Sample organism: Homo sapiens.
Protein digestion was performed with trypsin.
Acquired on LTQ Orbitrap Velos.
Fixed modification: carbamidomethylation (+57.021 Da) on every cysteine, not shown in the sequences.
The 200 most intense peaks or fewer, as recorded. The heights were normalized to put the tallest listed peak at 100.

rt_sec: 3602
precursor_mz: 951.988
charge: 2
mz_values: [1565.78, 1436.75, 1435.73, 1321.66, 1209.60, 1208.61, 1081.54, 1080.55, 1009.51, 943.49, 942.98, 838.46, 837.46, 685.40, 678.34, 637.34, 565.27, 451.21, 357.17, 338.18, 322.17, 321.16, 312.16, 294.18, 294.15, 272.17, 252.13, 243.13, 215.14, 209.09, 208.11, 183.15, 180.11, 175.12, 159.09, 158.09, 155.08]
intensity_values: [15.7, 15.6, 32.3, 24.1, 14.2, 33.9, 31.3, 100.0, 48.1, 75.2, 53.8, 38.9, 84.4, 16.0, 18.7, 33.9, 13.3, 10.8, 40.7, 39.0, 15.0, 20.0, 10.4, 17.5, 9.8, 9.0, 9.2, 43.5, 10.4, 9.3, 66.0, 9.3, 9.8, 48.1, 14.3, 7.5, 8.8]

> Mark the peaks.
* 158.09 = y1-NH3
* 159.09 = W immonium
* 175.12 = y1
* 208.11 = b2-H2O
* 209.09 = b2-NH3
* 215.14 = LE-CO internal
* 243.13 = LE internal
* 321.16 = y2-NH3
* 322.17 = b3-NH3
* 338.18 = y2
* 357.17 = LEN internal
* 451.21 = b4-NH3
* 565.27 = b5-NH3
* 637.34 = y4
* 678.34 = b6-NH3
* 837.46 = y6
* 838.46 = y6 isotope
* 942.98 = parent-H2O(2+)
* 943.49 = parent-NH3(2+)
* 1009.51 = y8
* 1080.55 = y9
* 1081.54 = y9 isotope
* 1208.61 = y10
* 1209.60 = y10 isotope
* 1321.66 = y11
* 1435.73 = y12
* 1565.78 = b14

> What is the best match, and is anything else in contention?
QPLENLQAGDSIWIYR [high]

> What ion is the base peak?
mz=1080.55; ion=y9; description=the last 9 residues (AGDSIWIYR), charge 1+

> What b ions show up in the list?
b14.